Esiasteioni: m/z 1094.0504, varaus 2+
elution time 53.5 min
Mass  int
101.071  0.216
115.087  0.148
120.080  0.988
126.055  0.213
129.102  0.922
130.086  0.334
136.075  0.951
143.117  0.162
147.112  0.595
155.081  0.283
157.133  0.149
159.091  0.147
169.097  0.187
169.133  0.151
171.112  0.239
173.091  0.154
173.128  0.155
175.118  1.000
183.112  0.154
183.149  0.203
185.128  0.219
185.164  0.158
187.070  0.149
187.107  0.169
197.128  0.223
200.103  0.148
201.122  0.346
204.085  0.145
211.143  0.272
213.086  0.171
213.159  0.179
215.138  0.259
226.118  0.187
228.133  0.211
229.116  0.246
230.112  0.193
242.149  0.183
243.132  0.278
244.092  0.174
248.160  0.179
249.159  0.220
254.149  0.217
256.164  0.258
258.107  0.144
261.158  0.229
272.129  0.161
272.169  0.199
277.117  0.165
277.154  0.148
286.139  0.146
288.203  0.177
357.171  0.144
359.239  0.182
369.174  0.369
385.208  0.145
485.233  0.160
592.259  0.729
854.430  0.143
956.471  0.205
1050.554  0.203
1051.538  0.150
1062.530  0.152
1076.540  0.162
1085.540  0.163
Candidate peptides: none found

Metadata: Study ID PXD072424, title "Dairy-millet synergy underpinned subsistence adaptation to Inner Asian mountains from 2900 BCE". Experimental condition: organism: Homo sapiens; material: dental calculus; extract: EDTA demineralization, FASP tryptic digest. Enzymatic digestion was performed using trypsin. Which instrument? Q Exactive HF.